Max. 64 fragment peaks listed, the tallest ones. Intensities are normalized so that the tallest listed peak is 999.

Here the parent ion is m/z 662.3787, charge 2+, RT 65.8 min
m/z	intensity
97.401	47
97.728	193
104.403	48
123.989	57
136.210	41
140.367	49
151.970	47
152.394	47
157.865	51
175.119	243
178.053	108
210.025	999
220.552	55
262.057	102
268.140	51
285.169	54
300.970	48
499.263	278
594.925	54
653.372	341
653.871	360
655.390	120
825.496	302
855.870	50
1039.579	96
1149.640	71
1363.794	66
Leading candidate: QRVDGLPGVVQR [90%]
Chemical formula: C56H98N20O17
Explained intensity: 46%
Bonds covered: 4 of 11
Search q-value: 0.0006
Protein: Uncharacterized protein (CHLRE_07g348850v5, A0A2K3DL58)
Location: 143-154
Protein's organism: Chlamydomonas reinhardtii
Observed mass: 1322.743 Da
Residues whose order the peaks leave open: Q1-R2, V3-D4, G5-L6, P7-Q11
Ion assignments:
ion	m/z
y1	175.119
b2-NH3	268.140
b2	285.169
b4	499.263
parent-H2O^2	653.372
parent-NH3^2	653.871
y6	655.390
y8	825.496
b11	1149.640

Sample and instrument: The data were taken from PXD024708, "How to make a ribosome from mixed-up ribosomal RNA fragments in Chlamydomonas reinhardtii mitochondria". The sample was taken from Chlamydomonas reinhardtii. The study characterises the mitochondrial ribosome of the green alga Chlamydomonas reinhardtii by biochemistry, cryo-EM, cryo-ET and amiRNA knockdowns. Mitoribosomes were isolated from purified mitochondria by sucrose density gradients, and gradient fractions were analysed by nanoLC-MS/MS to identify their protein composition. Only one run is deposited here. Proteins were proteolysed with trypsin. These spectra were measured on Q Exactive.